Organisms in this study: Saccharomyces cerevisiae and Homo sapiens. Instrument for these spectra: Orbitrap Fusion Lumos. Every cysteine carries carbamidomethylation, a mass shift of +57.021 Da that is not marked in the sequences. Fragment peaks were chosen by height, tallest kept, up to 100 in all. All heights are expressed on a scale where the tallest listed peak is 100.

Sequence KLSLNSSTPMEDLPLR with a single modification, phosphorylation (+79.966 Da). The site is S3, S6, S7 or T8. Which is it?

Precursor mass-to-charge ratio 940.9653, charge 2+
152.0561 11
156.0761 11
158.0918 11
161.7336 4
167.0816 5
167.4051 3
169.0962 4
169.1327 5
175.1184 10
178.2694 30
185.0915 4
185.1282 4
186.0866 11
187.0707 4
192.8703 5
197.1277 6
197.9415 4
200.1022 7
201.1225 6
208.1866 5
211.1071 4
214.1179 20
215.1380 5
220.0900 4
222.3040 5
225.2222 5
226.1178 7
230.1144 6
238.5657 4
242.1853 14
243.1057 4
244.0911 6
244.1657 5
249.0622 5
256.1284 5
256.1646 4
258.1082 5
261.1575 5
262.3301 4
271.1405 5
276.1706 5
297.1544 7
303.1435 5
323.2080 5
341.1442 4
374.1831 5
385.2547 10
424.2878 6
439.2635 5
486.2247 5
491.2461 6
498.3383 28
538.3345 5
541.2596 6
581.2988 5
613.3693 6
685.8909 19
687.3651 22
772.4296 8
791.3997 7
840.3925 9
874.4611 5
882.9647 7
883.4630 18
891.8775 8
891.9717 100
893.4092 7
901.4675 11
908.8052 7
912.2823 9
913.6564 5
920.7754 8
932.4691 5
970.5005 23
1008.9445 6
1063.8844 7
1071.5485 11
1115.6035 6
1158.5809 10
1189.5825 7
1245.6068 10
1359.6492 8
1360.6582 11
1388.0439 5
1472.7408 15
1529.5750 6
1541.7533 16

There is a fit between y11 at 1245.6068, y12 at 1359.6492 and y13 at 1472.7408 and S3, and none between y11 at 1245.6068, y12 at 1359.6492 and y13 at 1472.7408 and S6. Evidence: y10 at 1158.5809, y11 at 1245.6068 and y13 at 1472.7408. Fits S3. Does not fit S7. y9 at 1071.5485, y10 at 1158.5809 and y13 at 1472.7408 will fit S3 but will not fit T8. Modified at S3: KLS(ph)LNSSTPMEDLPLR.

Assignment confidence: secure
Fragment ions: 158.0918 [y1-NH3]; 175.1184 [y1]; 242.1853 [b2]; 385.2547 [y3]; 424.2878 [b4-H3PO4]; 498.3383 [y4]; 538.3345 [b5-H3PO4]; 613.3693 [y5]; 891.9717 [parent-H3PO4^2+]; 893.4092 [b8-H2O]; 970.5005 [y8]; 1071.5485 [y9]; 1158.5809 [y10]; 1245.6068 [y11]; 1359.6492 [y12]; 1360.6582 [y12 13C]; 1472.7408 [y13]; 1541.7533 [y14-H3PO4]